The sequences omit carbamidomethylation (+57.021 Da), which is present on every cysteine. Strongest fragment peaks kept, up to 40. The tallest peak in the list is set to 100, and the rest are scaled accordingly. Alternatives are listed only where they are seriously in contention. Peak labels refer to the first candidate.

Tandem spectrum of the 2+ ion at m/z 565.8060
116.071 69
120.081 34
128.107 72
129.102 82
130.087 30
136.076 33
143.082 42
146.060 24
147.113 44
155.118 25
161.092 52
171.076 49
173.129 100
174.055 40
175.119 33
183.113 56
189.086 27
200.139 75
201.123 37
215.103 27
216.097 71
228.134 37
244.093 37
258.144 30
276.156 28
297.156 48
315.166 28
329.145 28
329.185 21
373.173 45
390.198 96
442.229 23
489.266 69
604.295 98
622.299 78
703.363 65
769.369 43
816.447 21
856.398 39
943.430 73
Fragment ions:
147.113: y1
276.156: y2
390.198: y3
489.266: y4
604.295: y5
703.363: y6
816.447: y7
201.123: b2
315.166: b3
129.102: y1-H2O
130.087: y1-NH3
258.144: y2-H2O
373.173: y3-NH3
183.113: b2-H2O
297.156: b3-H2O
173.129: a2
200.139: NL-CO internal
215.103: VD internal
216.097: TN internal
228.134: NL internal
244.093: NE internal
329.145: DVN internal
329.185: TNL internal
442.229: NLVD internal
Leading candidate: VTNLVDVNEK (99%)
Theoretical neutral mass: 1129.5979 Da
Error: -0.4 ppm
Share of listed intensity explained: 62%
Bond coverage: 8 of 9
Source protein: Eukaryotic translation initiation factor 3 subunit C (eIF3c, A1ZAX1)
Organism: Drosophila melanogaster
Observed mass: 1129.597 Da
Stretches of unproven order: V1-T2
Further peaks fit a co-eluting peptide: STSSFSCLSR [z=2] - y1 175.119, b2 189.086, y5 622.299, y6 769.369, y7 856.398, y8 943.430

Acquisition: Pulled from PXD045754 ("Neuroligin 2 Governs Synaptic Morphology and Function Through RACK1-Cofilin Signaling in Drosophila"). Sample from Drosophila melanogaster. The sample: extract: affinity pull-down. Digest: trypsin. How were the spectra acquired? On Q Exactive, using HCD.